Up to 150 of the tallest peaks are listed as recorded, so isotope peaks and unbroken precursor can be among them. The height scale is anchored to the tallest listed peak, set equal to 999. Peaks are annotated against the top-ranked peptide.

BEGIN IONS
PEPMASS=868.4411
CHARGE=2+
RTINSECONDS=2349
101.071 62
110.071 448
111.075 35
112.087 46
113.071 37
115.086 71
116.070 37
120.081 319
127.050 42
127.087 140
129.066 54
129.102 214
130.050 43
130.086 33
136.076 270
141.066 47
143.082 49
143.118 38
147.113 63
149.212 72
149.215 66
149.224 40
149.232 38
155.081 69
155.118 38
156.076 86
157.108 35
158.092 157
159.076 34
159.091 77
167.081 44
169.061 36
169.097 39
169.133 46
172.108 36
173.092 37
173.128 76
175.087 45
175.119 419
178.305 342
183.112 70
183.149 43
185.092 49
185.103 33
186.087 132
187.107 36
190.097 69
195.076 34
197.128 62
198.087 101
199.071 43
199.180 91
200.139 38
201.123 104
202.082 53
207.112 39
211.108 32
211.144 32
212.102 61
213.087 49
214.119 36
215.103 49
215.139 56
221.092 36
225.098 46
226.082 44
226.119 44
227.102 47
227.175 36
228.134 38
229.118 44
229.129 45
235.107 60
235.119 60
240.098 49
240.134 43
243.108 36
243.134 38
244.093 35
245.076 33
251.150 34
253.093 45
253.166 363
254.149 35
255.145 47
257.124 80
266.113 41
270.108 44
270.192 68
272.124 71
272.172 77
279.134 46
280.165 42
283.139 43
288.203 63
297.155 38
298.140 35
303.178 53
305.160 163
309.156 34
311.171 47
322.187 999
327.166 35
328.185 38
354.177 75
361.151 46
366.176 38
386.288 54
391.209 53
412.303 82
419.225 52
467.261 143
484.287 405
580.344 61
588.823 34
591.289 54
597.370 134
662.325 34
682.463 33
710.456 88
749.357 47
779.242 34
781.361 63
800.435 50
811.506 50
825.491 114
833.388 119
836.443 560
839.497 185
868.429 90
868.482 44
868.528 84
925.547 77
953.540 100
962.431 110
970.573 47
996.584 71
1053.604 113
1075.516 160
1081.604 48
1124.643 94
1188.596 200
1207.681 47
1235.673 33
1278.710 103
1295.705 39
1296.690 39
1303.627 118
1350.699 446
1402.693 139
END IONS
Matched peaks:
immonium Q	101.07
immonium R-NH3	112.09
immonium F	120.08
y1-H2O	157.11
y1-NH3	158.09
y1	175.12
b2-NH3	253.17
b2	270.19
y2-NH3	305.16
y2	322.19
int. VDI	328.19
b4-NH3	467.26
b4	484.29
b5-NH3	580.34
y5-CH4SO	591.29
b5	597.37
a6	682.46
b6	710.46
a7	811.51
y7-CH4SO	833.39
p-CH4SO^2	836.44
b7	839.50
a8	925.55
b8	953.54
y8-CH4SO	962.43
a9	1053.60
y9-CH4SO	1075.52
b9	1081.60
y10-CH4SO	1188.60
b11-CH4SO	1235.67
y11-CH4SO	1303.63
b12-CH4SO	1350.70
y12-CH4SO	1402.69
ID: IRVDILENQAM(ox)DFR
Estimated confidence: 99%
Lower-ranked matches: none found
Modifications: oxidation on M11; Formula: C74H122N22O24S; Calculated mass: 1734.8723 Da; Cleavages seen: 9 of 13; Taxon: Scylla paramamosain; Residues the ladder does not order: I1-R2, V3-D4, A10-D12

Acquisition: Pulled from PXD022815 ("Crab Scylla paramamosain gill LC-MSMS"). The sample is from Scylla paramamosain. The peptides result from digestion with trypsin. How were the spectra acquired? On Orbitrap Fusion Lumos, using HCD.